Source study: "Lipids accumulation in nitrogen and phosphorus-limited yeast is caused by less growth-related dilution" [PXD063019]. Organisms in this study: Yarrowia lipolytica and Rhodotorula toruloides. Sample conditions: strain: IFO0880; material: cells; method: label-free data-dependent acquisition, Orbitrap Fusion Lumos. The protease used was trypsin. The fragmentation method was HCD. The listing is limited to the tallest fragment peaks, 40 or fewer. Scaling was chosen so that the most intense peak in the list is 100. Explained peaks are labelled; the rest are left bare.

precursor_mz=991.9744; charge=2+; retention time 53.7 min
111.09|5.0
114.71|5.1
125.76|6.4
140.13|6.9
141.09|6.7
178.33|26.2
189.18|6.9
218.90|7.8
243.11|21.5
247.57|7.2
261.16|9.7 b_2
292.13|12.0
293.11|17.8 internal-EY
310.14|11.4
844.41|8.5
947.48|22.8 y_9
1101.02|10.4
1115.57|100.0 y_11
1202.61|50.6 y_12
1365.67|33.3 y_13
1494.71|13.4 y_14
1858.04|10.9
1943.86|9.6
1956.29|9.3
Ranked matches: {"FINNEYSPASGGETIEVR": "90%"}
Chemical formula: C86H131N23O31
Monoisotopic mass: 1981.9381 Da
Precursor mass error: -2.0 ppm
Share of listed intensity explained: 59%
Cleavages seen: 6 of 17
Measured neutral mass: 1981.934 Da